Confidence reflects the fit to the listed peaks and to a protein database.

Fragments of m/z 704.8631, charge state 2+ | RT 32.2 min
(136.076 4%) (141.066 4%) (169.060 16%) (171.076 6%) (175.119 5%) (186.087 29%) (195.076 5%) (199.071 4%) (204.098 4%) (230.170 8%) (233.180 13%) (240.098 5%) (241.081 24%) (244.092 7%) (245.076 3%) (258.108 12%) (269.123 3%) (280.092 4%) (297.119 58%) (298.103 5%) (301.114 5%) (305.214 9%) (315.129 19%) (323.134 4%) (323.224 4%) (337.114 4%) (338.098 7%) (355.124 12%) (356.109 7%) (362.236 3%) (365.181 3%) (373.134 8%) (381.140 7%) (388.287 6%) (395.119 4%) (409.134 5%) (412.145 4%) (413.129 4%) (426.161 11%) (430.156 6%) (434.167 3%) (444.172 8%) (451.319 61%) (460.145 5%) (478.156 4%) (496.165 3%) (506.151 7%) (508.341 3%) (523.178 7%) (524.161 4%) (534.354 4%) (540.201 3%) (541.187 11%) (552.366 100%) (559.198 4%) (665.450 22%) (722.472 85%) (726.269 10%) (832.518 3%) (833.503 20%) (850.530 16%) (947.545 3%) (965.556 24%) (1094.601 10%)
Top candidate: EGQEDQGLTK(tmtpro) [0.99]
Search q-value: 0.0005 | Order taken from the database: E1-Q3
Peaks accounted for:
  451.319 y1
  552.366 y2
  665.450 y3
  722.472 y4
  850.530 y5
  965.556 y6
  1094.601 y7
  315.129 b3
  444.172 b4
  559.198 b5
  534.354 y2-H2O
  832.518 y5-H2O
  833.503 y5-NH3
  947.545 y6-H2O
  169.060 b2-H2O
  297.119 b3-H2O
  298.103 b3-NH3
  426.161 b4-H2O
  541.187 b5-H2O
  726.269 b7-H2O
  186.087 internal-GQ
  240.098 internal-QE-H2O
  244.092 internal-DQ
  245.076 internal-ED
  258.108 internal-QE
  301.114 internal-DQG
  355.124 internal-QED-H2O
  373.134 internal-QED
  430.156 internal-GQED
  305.214 tag ion

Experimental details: Biological source: Homo sapiens. Proteins were cut into peptides with trypsin. The fragmentation method was HCD, and the measurements were made on Orbitrap Exploris 480.